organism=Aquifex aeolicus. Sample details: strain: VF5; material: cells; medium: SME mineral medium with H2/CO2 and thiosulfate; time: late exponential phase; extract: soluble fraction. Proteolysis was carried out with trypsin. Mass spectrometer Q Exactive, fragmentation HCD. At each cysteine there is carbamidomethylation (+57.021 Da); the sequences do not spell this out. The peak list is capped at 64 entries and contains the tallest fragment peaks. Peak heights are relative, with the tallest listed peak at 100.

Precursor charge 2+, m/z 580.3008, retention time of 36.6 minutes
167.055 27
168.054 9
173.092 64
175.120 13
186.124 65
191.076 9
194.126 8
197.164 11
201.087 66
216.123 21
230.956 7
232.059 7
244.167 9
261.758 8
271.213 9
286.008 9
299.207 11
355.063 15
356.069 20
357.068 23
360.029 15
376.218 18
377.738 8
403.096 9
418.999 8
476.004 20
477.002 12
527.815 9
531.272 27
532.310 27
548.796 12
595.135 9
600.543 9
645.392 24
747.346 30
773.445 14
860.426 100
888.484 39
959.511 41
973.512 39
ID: AEADGALGVTQK
Posterior probability: 99%
PTMs: none
Chemical formula: C48H82N14O19
Precursor error: -0.9 ppm
Bonds covered: 6 of 11
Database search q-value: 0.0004
Organism: Aquifex aeolicus
Measured neutral mass: 1158.587 Da
Stretches of unproven order: A1-E2, G5-A6, G8-V9, T10-K12
Ions assigned: b2 201.087; a2 173.092; y10 959.511; y9 888.484; y5 532.310; y6 645.392; y3 376.218; y8 773.445